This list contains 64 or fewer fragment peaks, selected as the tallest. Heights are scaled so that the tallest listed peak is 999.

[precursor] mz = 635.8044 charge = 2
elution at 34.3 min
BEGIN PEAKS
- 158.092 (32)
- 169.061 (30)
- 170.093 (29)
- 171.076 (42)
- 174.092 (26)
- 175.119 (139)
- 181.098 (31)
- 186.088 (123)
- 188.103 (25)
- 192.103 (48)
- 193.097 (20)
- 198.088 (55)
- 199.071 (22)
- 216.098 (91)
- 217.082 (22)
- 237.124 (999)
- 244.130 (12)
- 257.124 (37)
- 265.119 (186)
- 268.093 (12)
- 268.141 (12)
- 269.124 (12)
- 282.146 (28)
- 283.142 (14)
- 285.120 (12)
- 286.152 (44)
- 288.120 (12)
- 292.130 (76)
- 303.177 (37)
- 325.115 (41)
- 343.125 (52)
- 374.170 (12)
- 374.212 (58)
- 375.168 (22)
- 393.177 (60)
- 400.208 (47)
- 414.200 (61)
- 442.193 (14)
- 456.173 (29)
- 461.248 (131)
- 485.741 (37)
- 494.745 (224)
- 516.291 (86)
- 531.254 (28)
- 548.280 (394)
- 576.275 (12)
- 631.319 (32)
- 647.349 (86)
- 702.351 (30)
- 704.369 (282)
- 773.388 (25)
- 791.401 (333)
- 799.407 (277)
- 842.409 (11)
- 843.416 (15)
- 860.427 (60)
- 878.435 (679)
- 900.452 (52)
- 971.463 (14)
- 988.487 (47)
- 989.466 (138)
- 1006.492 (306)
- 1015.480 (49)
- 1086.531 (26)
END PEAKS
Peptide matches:
- TYQSSGVSSAQR (0.99)
PTMs: none
Monoisotopic mass: 1269.5949 Da
Precursor mass error: -0.5 ppm
Intensity explained: 77%
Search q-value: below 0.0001
Protein's organism: Ruegeria pomeroyi
Peak assignments: y1 175.119, y2 303.177, y3 374.212, y4 461.248, y5 548.280, y6 647.349, y7 704.369, y8 791.401, y9 878.435, y10 1006.492, b2 265.119, b3 393.177, y1-NH3 158.092, y2-NH3 286.152, y5-NH3 531.254, y8-H2O 773.388, y9-H2O 860.427, y10-H2O 988.487, y10-NH3 989.466, y10-H2O²⁺ 494.745, y11-H2O²⁺ 576.275, b3-H2O 375.168, a2 237.124, int QS-CO 188.103, int QS-H2O 198.088, int QS 216.098, int SGV 244.130, int YQ 292.130, int SSAQ 374.170
Looks chimeric with: ANADTPADAQAAR, charge 2, m/z 636.30; its peaks: b2 186.088, b3 257.124, y5 516.291, y6 631.319, y7 702.351, y8 799.407, y9 900.452, y10 1015.480

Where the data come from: The study covers Alteromonas macleodii and Ruegeria pomeroyi DSS-3. The peptides result from digestion with trypsin. Mass spectrometer used: Orbitrap Fusion.